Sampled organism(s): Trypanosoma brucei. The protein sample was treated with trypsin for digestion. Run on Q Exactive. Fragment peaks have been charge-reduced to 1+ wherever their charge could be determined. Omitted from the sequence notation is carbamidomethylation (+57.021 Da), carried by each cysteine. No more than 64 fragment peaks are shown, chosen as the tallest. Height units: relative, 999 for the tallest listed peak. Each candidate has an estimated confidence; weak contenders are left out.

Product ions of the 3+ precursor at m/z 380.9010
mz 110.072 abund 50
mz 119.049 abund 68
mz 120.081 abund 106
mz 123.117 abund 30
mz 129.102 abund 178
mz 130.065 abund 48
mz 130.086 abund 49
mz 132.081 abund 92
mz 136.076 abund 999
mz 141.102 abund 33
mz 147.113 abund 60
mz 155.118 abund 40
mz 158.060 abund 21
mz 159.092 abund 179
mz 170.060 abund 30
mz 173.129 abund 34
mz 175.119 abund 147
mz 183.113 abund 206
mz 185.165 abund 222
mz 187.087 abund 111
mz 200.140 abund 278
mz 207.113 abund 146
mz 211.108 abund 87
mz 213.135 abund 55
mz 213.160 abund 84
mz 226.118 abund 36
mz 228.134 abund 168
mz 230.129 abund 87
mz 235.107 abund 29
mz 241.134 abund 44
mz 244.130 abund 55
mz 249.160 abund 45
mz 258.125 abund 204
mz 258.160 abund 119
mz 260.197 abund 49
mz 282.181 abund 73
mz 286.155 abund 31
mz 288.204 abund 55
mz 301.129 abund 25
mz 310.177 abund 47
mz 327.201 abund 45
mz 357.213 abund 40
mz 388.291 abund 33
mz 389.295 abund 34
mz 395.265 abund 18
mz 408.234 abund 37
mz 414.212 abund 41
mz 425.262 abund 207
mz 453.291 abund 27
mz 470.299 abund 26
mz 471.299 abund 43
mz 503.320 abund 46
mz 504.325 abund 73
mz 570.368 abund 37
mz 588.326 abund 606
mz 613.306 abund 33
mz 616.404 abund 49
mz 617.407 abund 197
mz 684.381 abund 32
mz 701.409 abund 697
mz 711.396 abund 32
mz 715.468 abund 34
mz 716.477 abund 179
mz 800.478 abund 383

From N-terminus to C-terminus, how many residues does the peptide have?
It contains 9 residues.

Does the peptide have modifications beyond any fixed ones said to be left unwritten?
No, none.

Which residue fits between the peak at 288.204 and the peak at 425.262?
The spacing comes out at 137.058. That corresponds to histidine (H), residue mass 137.059.

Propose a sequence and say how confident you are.
LNLVIYHLR, 0.99

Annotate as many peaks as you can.
* 110.072 = immonium H
* 136.076 = immonium Y
* 175.119 = y1
* 185.165 = LV-CO internal
* 200.140 = a2
* 211.108 = b2-NH3
* 213.135 = y3++
* 213.160 = LV internal
* 228.134 = b2
* 286.155 = y4-NH3++
* 288.204 = y2
* 301.129 = YH internal
* 327.201 = NLV internal
* 408.234 = y3-NH3
* 414.212 = IYH internal
* 425.262 = y3
* 588.326 = y4
* 684.381 = y5-NH3
* 701.409 = y5
* 800.478 = y6